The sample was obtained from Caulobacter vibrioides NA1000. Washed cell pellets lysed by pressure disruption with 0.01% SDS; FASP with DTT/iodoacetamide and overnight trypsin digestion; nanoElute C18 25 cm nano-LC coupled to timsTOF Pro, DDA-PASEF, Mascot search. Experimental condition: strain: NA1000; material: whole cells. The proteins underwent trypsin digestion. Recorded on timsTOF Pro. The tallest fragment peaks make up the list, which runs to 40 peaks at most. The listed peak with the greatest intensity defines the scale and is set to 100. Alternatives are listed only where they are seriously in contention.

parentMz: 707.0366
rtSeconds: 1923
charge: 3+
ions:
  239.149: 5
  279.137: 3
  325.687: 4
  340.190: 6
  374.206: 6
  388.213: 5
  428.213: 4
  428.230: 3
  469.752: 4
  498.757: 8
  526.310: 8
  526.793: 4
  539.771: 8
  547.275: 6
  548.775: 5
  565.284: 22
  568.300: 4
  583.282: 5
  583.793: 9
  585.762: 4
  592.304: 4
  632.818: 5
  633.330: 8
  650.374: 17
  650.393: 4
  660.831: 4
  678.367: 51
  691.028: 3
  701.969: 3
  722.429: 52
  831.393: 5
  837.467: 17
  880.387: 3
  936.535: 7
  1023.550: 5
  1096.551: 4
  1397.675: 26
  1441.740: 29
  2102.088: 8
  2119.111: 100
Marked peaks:
- y4, 526.310
- y6, 722.429
- y7, 837.467
- y8, 936.535
- y9, 1023.550
- y13, 1441.740
- b4, 428.230
- b5, 565.284
- b6, 678.367
- b7^2, 388.213
- b8^2, 469.752
- b10, 1096.551
- b10^2, 548.775
- b11^2, 592.304
- b13, 1397.675
- b2-NH3, 239.149
- b5-H2O, 547.275
- b10-H2O^2, 539.771
- b11-H2O^2, 583.282
- b11-NH3^2, 583.793
- b12-H2O^2, 632.818
- a6, 650.374
- parent, 2119.111
- internal-LPY, 374.206
Proposed peptides:
- VRGDHLPYGTSVDPVHITR | 99%
Formula: C93H147N29O28
Calculated monoisotopic mass: 2118.0970 Da
Precursor error: -4.3 ppm
Share of listed intensity explained: 84%
Backbone bonds with an ion: 10 of 18
Organism: Caulobacter vibrioides
Neutral mass: 2118.088 Da
Order not shown by the fragments: V1-D4, G9-T10, P14-V15, H16-R19